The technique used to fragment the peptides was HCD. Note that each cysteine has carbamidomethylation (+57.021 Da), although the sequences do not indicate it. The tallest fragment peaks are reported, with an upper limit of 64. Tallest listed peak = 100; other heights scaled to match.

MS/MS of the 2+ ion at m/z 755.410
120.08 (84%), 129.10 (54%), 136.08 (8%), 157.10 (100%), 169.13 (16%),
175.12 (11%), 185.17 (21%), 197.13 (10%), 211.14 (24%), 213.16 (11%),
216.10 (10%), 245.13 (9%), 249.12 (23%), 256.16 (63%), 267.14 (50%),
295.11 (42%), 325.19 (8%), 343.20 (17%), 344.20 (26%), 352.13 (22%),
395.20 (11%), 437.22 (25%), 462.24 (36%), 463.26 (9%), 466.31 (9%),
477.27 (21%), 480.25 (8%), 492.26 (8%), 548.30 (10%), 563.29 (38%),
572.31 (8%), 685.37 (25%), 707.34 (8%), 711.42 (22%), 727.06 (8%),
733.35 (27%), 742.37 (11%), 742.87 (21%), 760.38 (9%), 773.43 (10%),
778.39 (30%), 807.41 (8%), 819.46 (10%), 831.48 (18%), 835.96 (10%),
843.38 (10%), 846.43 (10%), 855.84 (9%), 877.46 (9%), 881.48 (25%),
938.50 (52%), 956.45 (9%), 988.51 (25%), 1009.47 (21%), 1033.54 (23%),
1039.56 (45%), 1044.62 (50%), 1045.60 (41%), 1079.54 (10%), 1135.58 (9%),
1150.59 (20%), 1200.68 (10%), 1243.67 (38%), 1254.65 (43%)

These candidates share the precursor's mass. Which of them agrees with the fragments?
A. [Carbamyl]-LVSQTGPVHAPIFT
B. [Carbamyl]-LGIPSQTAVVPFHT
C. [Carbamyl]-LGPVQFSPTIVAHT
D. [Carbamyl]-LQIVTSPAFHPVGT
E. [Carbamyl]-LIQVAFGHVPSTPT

Result: A, [Carbamyl]-LVSQTGPVHAPIFT. Tally of matched b and y ions: 14 for A, 1 for B, 2 for C, 1 for D and 1 for E.

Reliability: almost certain, 99%
Explained peaks: 120.08 (imm. F), 129.10 (a1), 157.10 (b1), 169.13 (internal-PV-28), 197.13 (internal-PV), 211.14 (internal-PI), 216.10 (internal-SQ), 249.12 (y2-18), 256.16 (b2), 267.14 (y2), 325.19 (b3-18), 343.20 (b3), 477.27 (y4), 548.30 (y5), 572.31 (b5), 685.37 (y6), 881.48 (y8), 938.50 (y9), 1033.54 (b10), 1039.56 (y10), 1150.59 (y11-17), 1243.67 (b12), 1254.65 (y12)